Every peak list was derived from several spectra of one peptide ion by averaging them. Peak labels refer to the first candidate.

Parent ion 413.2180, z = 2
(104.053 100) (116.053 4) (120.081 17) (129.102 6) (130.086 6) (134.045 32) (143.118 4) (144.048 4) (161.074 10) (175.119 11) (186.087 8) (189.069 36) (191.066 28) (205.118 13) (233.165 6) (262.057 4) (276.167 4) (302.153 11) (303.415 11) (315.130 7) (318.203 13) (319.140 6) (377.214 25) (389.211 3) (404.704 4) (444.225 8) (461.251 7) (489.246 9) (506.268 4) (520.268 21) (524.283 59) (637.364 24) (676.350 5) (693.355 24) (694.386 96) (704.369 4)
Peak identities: 104.053 [Imm-M]; 694.386 [y6]; 524.283 [y4]; 189.069 [b2]; 377.214 [y3]; 637.364 [y5]; 120.081 [Imm-F]; 175.119 [y1]; 302.153 [b3]; 161.074 [a2]; 404.704 [prec-NH3^2+]; 506.268 [y4-H2O]; 276.167 [y2]
Match: MGLFTTR
Certainty: firm, 99%
Mods: none
Elemental formula: C36H60N10O10S
Matched intensity: 64%

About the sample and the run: This sample is of Escherichia coli origin. The experiment used HCD for fragmentation.